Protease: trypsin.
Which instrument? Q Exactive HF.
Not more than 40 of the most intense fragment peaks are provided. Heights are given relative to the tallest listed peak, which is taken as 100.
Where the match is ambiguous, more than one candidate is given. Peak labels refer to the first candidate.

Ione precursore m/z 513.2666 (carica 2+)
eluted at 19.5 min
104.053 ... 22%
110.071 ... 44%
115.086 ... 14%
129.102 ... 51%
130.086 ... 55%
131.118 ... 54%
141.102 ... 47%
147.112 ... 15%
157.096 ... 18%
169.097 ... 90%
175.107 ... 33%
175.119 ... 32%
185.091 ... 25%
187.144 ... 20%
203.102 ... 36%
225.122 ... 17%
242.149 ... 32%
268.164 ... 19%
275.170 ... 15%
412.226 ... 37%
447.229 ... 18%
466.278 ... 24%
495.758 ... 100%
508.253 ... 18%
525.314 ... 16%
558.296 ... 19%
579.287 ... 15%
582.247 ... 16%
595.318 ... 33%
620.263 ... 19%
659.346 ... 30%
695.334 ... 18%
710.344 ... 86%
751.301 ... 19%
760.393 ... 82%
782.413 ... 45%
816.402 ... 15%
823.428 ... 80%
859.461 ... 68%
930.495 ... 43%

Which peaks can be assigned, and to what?
y1 +K 147.11; y3 +YR 466.28; y4 +E 595.32; y5 +D 710.34; y6 +L 823.43; b2 +TT 203.10; y1-H2O 129.10; y1-NH3 130.09; b2-H2O 185.09; a2 175.11

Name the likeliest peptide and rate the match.
TTLDEYRK
Probability correct: 99%
Probable second peptide in the scan: LQAADIHAGK (2+, m/z 512.28): b2 242.15; y3 275.17; y4 412.23; y5 525.31; y8 782.41